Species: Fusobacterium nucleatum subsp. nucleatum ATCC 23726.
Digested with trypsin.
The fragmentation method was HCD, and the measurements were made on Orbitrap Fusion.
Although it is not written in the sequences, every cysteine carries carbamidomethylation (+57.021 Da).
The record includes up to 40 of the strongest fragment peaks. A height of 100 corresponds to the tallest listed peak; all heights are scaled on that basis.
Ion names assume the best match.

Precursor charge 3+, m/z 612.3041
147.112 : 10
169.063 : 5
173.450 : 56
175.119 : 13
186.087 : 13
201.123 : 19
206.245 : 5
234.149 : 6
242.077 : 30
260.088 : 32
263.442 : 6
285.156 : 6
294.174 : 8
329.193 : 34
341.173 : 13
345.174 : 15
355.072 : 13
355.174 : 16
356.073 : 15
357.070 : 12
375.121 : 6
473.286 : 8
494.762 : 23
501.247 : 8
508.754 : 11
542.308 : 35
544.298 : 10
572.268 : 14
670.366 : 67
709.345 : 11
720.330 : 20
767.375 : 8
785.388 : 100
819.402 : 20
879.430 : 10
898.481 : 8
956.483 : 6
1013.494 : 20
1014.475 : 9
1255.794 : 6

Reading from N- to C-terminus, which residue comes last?
Arginine, R.

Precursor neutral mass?
1833.890 Da, i.e. (m/z − 1.00728) × 3.

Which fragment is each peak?
175.119 y(1); 329.193 y(3); 355.174 b(7)^2; 501.247 b(5); 508.754 b(10)^2; 572.268 b(6); 709.345 b(7); 720.330 y(6); 819.402 y(7); 879.430 b(9); 1013.494 y(9)

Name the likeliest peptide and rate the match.
SRAGEAHLGHVFEDGPR - confident, 99%